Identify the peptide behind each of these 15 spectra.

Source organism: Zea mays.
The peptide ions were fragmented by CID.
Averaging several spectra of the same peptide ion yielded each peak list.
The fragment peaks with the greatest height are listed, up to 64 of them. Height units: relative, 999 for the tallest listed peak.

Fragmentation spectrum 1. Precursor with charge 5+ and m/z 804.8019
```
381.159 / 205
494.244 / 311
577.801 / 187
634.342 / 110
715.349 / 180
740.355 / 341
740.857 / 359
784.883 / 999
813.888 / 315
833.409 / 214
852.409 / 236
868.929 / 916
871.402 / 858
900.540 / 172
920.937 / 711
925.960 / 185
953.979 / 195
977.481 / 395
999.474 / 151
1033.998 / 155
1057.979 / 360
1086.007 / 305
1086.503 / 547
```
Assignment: GWHLPEAHILIDGEPAIGC(+57.02)LVDFGLYFFHNHAAFR, confident, 99%
Chemical formula: C190H267N49O47S
Assigned peaks: 381.159 b3; 494.244 b4; 577.801 b10++; 634.342 b11++; 715.349 y6; 740.355 y12++; 740.857 y12++ isotope; 784.883 b14++; 813.888 y13++; 833.409 b15++; 852.409 y7; 868.929 b16++; 871.402 y14++; 920.937 y15++; 953.979 b18++; 977.481 y16++; 999.474 y8; 1033.998 b19++; 1086.007 y18++; 1086.503 y18++ isotope

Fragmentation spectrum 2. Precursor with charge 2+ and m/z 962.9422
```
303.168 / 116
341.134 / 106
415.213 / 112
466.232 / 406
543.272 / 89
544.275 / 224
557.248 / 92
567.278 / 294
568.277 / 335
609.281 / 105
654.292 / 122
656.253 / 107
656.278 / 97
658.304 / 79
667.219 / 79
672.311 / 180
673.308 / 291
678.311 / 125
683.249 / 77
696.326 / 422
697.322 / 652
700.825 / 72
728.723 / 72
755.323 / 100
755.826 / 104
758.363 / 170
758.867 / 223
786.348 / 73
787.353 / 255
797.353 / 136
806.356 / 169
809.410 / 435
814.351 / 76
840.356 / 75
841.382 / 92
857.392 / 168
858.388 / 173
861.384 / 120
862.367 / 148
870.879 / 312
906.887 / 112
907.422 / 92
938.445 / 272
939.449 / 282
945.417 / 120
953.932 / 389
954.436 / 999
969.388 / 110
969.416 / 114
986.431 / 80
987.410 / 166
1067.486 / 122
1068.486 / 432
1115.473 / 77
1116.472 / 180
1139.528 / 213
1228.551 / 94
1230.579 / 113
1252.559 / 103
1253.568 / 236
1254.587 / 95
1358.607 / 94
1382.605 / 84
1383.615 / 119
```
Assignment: IAETQEN(+0.98)AEEIETYQR, confident, 98%
Chemical formula: C80H125N21O34
Assigned peaks: 303.168 y2; 415.213 b4; 466.232 y3; 543.272 b5; 567.278 y4; 654.292 b6-H2O; 672.311 b6; 678.311 y5-H2O; 696.326 y5; 755.826 y12++; 787.353 b7; 797.353 y13-H2O++; 806.356 y13++; 809.410 y6; 840.356 b8-H2O; 841.382 b8-NH3; 858.388 b8; 862.367 y14-NH3++; 870.879 y14++; 938.445 y7; 939.449 y7 isotope; 953.932 parent-H2O++; 954.436 parent-NH3++; 969.416 b9-H2O; 987.410 b9; 1067.486 y8; 1116.472 b10; 1253.568 y10; 1254.587 y10 isotope; 1358.607 b12; 1382.605 y11; 1383.615 y11 isotope

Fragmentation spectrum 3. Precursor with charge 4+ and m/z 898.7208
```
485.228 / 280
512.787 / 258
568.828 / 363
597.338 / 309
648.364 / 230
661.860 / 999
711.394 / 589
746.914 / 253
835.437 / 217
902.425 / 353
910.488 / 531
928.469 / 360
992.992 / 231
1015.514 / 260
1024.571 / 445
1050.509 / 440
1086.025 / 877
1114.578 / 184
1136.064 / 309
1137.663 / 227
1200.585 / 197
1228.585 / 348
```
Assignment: LGEGQKPTVIIGEVADEWDLDLVVLSMEAIHSK, probable, 90%
Chemical formula: C160H259N39O52S
Assigned peaks: 485.228 b5; 568.828 b11++; 597.338 b12++; 661.860 b13++; 711.394 b14++; 746.914 b15++; 835.437 y15++; 902.425 y8; 910.488 b9; 928.469 y16++; 992.992 y17++; 1015.514 y9; 1050.509 y18++; 1086.025 y19++; 1114.578 y10; 1228.585 y22++

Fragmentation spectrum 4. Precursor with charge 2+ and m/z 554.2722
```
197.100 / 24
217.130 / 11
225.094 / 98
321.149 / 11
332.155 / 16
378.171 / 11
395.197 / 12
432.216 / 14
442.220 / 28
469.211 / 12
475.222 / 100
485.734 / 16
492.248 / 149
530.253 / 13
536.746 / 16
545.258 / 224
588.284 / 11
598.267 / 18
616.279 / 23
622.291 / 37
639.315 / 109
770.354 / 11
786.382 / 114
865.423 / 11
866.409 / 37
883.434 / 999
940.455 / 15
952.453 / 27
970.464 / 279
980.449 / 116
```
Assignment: HSPFFPGYR, confident, 99%
Chemical formula: C54H70N14O12
Assigned peaks: 197.100 a2; 225.094 b2; 321.149 y2-NH3; 332.155 internal-SPF; 378.171 y3-NH3; 395.197 y3; 442.220 y7++; 469.211 b4; 475.222 y4-NH3; 485.734 y8++; 492.248 y4; 545.258 parent-H2O++; 588.284 a5; 598.267 b5-H2O; 616.279 b5; 622.291 y5-NH3; 639.315 y5; 770.354 b7; 786.382 y6; 866.409 y7-NH3; 883.434 y7; 952.453 y8-H2O; 970.464 y8

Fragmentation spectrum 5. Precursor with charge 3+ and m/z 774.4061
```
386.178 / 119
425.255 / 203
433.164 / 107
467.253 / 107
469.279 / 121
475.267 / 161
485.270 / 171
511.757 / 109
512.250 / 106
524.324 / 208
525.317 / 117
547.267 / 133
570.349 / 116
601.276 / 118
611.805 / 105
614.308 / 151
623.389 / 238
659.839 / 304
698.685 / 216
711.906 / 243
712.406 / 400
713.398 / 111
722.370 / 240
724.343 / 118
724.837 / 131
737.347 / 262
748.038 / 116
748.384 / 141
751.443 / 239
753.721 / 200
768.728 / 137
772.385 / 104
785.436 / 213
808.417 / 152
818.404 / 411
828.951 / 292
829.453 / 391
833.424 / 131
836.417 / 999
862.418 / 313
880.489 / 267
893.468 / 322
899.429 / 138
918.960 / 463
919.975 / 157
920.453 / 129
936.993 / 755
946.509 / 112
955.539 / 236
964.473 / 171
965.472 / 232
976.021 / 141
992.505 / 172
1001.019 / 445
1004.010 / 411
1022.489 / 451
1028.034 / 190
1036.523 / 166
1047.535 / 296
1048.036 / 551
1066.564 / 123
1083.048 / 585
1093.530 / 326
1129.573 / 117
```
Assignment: GVASGLLYIHEDWEQVVIHR, confident, 99%
Chemical formula: C106H161N29O30
Assigned peaks: 425.255 y3; 467.253 b6-H2O; 485.270 b6; 524.324 y4; 623.389 y5; 698.685 y17+++; 722.370 y18+++; 724.343 y11++; 724.837 y11++ isotope; 751.443 y6; 768.728 parent-NH3+++; 772.385 y12-NH3++; 862.418 y13++; 880.489 y7; 899.429 b16++; 918.960 y14++; 1004.010 y16++; 1047.535 y17++; 1048.036 y17++ isotope; 1066.564 y8; 1083.048 y18++

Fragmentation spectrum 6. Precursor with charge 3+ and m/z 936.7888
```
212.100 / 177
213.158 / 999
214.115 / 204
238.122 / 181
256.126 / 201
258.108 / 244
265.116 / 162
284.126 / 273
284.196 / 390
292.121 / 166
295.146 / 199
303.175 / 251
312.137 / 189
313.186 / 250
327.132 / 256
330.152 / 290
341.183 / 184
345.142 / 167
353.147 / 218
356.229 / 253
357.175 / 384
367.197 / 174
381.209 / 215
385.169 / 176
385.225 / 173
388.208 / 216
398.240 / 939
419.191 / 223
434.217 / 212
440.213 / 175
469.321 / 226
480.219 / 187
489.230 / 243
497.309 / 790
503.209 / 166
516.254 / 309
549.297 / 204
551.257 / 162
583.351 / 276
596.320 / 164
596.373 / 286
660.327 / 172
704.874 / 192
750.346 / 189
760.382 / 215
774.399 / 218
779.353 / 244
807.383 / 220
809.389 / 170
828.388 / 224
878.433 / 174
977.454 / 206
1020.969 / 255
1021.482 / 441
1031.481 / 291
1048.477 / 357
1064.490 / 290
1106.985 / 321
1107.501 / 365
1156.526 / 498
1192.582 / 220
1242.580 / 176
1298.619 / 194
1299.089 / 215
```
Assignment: IVANVVGDPTMFGEWKQEMELMAGR, probable, 90%
Chemical formula: C123H194N32O37S3
Assigned peaks: 213.158 b2; 284.196 b3; 303.175 y3; 312.137 internal-PTM-H2O; 313.186 internal-NVV; 330.152 internal-PTM; 381.209 b4-NH3; 398.240 b4; 434.217 y4; 497.309 b5; 503.209 internal-EMEL; 596.373 b6; 807.383 y7; 1020.969 y17++; 1021.482 y17++ isotope; 1064.490 y9; 1106.985 y19++; 1107.501 y19++ isotope; 1156.526 y20++; 1192.582 y10; 1298.619 y23++

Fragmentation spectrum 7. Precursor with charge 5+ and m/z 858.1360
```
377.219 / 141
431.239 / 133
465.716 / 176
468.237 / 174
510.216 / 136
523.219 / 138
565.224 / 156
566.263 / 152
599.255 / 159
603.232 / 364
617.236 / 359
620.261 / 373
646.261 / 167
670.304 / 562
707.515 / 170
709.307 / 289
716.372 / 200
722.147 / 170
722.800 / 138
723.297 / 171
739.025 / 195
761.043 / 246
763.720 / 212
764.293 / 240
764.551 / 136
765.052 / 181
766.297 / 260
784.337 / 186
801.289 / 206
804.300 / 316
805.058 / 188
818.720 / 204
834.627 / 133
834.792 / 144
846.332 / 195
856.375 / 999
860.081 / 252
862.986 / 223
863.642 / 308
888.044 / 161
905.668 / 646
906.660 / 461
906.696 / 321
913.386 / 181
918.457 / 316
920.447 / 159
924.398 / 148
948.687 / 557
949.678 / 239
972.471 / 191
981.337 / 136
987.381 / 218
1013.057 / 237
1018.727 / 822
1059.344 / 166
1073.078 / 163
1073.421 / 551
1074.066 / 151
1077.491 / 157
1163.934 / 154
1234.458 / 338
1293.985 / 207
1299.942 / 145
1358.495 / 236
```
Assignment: KYC(+57.02)FAWGC(+57.02)C(+57.02)PLEGATC(+57.02)C(+57.02)DDHYSC(+57.02)C(+57.02)PHDYPVC(+57.02)NVK, probable, 90%
Chemical formula: C180H256N50O57S8
Assigned peaks: 468.237 internal-PLEGA; 565.224 internal-C(+57.02)FAW; 566.263 y9++; 599.255 b4; 617.236 b9++; 670.304 b5; 716.372 y6; 766.297 y12-NH3++; 856.375 b6; 862.986 y20+++; 905.668 y22+++; 913.386 b7; 948.687 y23+++; 1018.727 y25+++; 1073.421 b8; 1234.458 y19-H2O++; 1293.985 y20++

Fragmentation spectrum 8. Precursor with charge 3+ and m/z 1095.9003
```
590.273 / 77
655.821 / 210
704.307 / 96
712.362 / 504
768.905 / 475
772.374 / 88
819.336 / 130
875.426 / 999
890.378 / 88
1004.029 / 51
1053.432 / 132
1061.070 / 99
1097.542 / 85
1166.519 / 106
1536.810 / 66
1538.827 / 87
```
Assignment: LGHGIYMPLDVNLLPPLYLIYADNPSDSGK, probable, 90%
Chemical formula: C152H233N35O44S
Assigned peaks: 590.273 y6; 655.821 b12++; 704.307 y7; 712.362 b13++; 768.905 b14++; 772.374 b7; 819.336 y8; 875.426 y16++; 890.378 y9; 1004.029 b18++; 1053.432 y10; 1097.542 b10; 1166.519 y11; 1536.810 b14

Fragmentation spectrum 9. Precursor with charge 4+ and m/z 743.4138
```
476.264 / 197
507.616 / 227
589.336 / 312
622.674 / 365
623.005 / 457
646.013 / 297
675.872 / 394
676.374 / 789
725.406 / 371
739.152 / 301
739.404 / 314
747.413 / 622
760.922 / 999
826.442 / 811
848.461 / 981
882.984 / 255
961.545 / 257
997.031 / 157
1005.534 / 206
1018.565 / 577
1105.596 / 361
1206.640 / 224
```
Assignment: HLLPVPRPDPEVVAMLTSGLTASISLEK, probable, 90%
Chemical formula: C133H224N34O40S
Assigned peaks: 476.264 y4; 507.616 b14+++; 622.674 b17+++; 623.005 b17+++ isotope; 675.872 b12++; 676.374 y6; 725.406 b13++; 739.152 parent-NH3++++; 739.404 parent-NH3++++ isotope; 747.413 y7; 760.922 b14++; 826.442 b15++; 848.461 y8; 882.984 b16++; 961.545 y9; 1005.534 b19++; 1018.565 y10; 1105.596 y11; 1206.640 y12

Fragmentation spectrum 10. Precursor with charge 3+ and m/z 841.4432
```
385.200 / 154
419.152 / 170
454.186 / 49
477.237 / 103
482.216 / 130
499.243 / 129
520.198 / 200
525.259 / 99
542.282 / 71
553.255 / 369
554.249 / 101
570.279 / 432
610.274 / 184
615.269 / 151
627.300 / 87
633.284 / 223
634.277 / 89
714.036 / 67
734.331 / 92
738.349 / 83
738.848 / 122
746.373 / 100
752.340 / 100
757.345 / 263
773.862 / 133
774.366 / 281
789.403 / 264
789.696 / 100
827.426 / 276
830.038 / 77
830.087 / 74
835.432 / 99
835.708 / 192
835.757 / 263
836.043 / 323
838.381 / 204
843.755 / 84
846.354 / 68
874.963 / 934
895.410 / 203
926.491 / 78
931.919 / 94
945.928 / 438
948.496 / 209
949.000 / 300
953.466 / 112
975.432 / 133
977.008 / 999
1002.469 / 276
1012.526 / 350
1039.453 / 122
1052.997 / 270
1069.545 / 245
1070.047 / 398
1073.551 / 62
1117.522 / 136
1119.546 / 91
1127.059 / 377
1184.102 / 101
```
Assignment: GVLDNAGFPAVVTAHFVPIEGQQR, probable, 90%
Chemical formula: C114H176N32O33
Assigned peaks: 385.200 b4; 482.216 b5-NH3; 499.243 b5; 525.259 internal-PIEGQ; 542.282 a6; 553.255 b6-NH3; 554.249 b6-NH3 isotope; 570.279 b6; 610.274 b7-NH3; 627.300 b7; 746.373 a8; 757.345 b8-NH3; 774.366 b8; 789.403 y22+++; 827.426 y7; 835.432 parent-H2O+++; 835.757 parent-NH3+++; 874.963 y16++; 926.491 y8; 948.496 y17++; 949.000 y17++ isotope; 977.008 y18++; 1012.526 y19++; 1069.545 y20++; 1070.047 y20++ isotope; 1073.551 y9; 1127.059 y21++

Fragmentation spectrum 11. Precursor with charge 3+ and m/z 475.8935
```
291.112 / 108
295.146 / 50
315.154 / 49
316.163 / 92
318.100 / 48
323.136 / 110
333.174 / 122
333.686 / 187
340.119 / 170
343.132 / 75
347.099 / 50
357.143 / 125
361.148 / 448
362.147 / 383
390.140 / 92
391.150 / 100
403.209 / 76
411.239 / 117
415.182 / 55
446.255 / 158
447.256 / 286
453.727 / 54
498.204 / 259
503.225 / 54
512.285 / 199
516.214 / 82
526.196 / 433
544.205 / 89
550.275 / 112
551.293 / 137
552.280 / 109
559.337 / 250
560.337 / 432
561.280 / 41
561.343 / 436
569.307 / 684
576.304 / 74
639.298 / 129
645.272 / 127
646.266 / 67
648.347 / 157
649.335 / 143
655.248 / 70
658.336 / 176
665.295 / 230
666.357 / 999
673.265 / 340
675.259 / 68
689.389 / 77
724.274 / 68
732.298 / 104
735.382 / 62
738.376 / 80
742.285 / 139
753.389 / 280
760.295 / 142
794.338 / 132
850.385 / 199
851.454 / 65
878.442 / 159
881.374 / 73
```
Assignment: HSDWFSPGTVHR, confident, 99%
Chemical formula: C64H88N20O18
Assigned peaks: 295.146 y2-NH3; 333.686 y6++; 340.119 b3; 411.239 y3; 498.204 a4; 512.285 y4; 526.196 b4; 551.293 y5-H2O; 552.280 y5-NH3; 569.307 y5; 645.272 a5; 646.266 a5 isotope; 648.347 y6-H2O; 649.335 y6-NH3; 655.248 b5-H2O; 666.357 y6; 673.265 b5; 732.298 a6; 735.382 y7-H2O; 742.285 b6-H2O; 753.389 y7; 760.295 b6

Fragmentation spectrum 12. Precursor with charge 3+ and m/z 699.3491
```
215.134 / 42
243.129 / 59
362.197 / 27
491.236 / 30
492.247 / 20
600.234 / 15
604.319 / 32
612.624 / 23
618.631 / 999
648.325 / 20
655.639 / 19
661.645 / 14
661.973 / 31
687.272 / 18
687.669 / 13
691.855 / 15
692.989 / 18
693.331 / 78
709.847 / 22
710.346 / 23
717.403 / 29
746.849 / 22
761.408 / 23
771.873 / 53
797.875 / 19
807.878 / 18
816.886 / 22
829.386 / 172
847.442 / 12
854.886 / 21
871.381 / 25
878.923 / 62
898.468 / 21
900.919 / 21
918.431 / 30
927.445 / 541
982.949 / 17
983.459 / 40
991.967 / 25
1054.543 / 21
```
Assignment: LEPVDC(+57.02)QSLAHELLETNK, confident, 99%
Chemical formula: C89H146N24O32S
Assigned peaks: 215.134 a2; 243.129 b2; 362.197 y3; 491.236 y4; 492.247 y8++; 600.234 internal-PVDC(+57.02)Q; 604.319 y5; 618.631 y16+++; 661.645 y17+++; 661.973 y17+++ isotope; 687.272 internal-PVDC(+57.02)QS; 691.855 y12++; 693.331 parent-H2O+++; 717.403 y6; 746.849 b13++; 771.873 y13++; 829.386 y14++; 878.923 y15++; 918.431 b16++; 927.445 y16++; 982.949 y17-H2O++; 983.459 y17-NH3++; 991.967 y17++; 1054.543 y9

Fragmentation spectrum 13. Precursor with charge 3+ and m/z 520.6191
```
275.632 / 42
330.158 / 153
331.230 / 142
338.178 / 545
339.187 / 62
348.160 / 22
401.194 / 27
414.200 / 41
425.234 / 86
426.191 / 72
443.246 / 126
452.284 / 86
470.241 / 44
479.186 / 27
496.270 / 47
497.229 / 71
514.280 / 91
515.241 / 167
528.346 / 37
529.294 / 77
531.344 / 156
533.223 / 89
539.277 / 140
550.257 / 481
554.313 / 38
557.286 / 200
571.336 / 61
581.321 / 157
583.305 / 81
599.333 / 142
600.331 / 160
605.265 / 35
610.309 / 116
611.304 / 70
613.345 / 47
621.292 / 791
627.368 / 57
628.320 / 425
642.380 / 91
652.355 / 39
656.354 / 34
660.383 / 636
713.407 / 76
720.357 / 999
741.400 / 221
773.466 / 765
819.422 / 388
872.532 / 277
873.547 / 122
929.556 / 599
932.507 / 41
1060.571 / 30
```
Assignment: LASDLGALVVAPDYR, confident, 99%
Chemical formula: C70H114N18O22
Assigned peaks: 275.632 y4++; 338.178 y2; 339.187 y2 isotope; 529.294 a6; 533.223 y4-NH3; 539.277 b6-H2O; 550.257 y4; 557.286 b6; 600.331 a7; 610.309 b7-H2O; 611.304 b7-H2O isotope; 621.292 y5; 628.320 b7; 713.407 a8; 720.357 y6; 741.400 b8; 819.422 y7; 932.507 y8; 1060.571 y10

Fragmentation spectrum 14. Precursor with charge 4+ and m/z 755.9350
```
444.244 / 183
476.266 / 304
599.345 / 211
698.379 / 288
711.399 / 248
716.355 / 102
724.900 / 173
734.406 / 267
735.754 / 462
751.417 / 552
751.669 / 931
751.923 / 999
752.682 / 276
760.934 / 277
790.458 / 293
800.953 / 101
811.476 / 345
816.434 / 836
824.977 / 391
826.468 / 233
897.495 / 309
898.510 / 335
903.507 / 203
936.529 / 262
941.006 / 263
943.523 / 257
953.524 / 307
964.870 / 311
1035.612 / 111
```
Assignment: KSVETYKIYIFKVLKQVHPDIGISSK, probable, 90%
Chemical formula: C142H230N34O38
Assigned peaks: 444.244 b4; 599.345 y16+++; 711.399 y13++; 735.754 b18+++; 751.417 parent-H2O++++; 751.669 parent-NH3++++; 751.923 y14-H2O++; 760.934 y14++; 816.434 y8; 824.977 y15++; 898.510 y16++; 964.870 y25+++

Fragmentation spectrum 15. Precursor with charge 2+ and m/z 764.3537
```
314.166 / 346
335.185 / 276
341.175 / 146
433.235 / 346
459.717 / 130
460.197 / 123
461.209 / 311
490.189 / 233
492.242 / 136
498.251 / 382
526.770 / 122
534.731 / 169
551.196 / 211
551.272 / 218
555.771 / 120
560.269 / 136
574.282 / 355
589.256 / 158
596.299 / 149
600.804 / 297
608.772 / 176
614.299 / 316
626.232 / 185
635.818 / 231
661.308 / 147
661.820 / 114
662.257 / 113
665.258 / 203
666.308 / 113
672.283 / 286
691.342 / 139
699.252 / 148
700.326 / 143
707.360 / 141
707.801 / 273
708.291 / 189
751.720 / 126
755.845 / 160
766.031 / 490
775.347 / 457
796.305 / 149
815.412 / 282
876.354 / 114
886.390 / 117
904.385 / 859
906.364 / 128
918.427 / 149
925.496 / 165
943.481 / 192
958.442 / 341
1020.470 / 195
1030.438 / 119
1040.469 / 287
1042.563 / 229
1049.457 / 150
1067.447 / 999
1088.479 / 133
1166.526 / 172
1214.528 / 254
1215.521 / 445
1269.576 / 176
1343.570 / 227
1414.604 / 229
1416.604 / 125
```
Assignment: IAEFYENYYTSK, confident, 99%
Chemical formula: C72H98N14O23
Assigned peaks: 314.166 b3; 335.185 y3; 498.251 y4; 661.308 y5; 672.283 y10++; 707.801 y11++; 708.291 y11++ isotope; 755.845 parent-NH3++; 775.347 y6; 886.390 y7-H2O; 904.385 y7; 1030.438 b8; 1049.457 y8-H2O; 1067.447 y8; 1214.528 y9; 1343.570 y10; 1414.604 y11